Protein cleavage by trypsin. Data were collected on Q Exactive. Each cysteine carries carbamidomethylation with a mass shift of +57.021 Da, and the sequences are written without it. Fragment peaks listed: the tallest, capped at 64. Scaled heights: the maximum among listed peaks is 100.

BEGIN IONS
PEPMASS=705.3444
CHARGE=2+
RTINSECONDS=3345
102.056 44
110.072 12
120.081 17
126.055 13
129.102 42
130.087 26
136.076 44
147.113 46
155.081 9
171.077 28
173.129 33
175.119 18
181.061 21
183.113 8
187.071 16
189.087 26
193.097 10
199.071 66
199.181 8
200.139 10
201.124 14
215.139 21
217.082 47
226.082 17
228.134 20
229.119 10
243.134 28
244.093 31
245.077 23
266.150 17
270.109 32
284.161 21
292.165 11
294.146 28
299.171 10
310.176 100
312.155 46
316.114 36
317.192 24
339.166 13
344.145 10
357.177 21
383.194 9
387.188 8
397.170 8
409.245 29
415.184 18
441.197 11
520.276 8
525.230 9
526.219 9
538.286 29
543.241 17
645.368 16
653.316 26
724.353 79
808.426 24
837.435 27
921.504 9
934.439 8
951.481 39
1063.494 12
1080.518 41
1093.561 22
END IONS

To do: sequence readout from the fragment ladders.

The precursor at m/z 705.3444, charge 2+, has a neutral mass of 1408.674 Da.

y series, read from the C-terminus, beginning at water plus a proton (19.018):
y1 147.113: +128.095 = K
y2 310.176: +163.063 = Y
y3 409.245: +99.069 = V
y4 538.286: +129.041 = E
y5 653.316: +115.030 = D
y6 724.353: +71.037 = A
y7 837.435: +113.082 = L/I
y8 951.481: +114.046 = N
y9 1080.518: +129.037 = E
Step from the last y ion to MH+: 329.16 = a gap of unknown composition

So far the sequence reads [gap 329.16]ENLADEVYK, with masses in place of the unread parts. Any L could be I.

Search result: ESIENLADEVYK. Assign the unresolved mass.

ESI accounts for the 329.16 gap (calc. 329.159).
Total: 1408.672 Da calculated, 1408.674 Da from the precursor.

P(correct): 0.99
Fragment matches:
- 147.113: y1 +K
- 310.176: y2 +Y
- 409.245: y3 +V
- 538.286: y4 +E
- 653.316: y5 +D
- 724.353: y6 +A
- 837.435: y7 +L
- 951.481: y8 +N
- 1080.518: y9 +E
- 217.082: b2 +ES
- 129.102: y1-H2O
- 130.087: y1-NH3
- 292.165: y2-H2O
- 520.276: y4-H2O
- 1063.494: y9-NH3
- 199.071: b2-H2O
- 312.155: b3-H2O
- 441.197: b4-H2O
- 102.056: a1
- 189.087: a2
- 173.129: int(SI-CO)
- 183.113: int(SI-H2O)
- 187.071: int(AD)
- 200.139: int(NL-CO)
- 201.124: int(SI)
- 215.139: int(IE-CO)
- 226.082: int(EN-H2O)
- 228.134: int(NL)
- 229.119: int(EV)
- 243.134: int(IE)
- 244.093: int(EN)
- 245.077: int(DE)
- 299.171: int(NLA)
- 316.114: int(ADE)
- 339.166: int(IEN-H2O)
- 344.145: int(DEV)
- 357.177: int(IEN)
- 415.184: int(ADEV)
- 136.076: imm. Y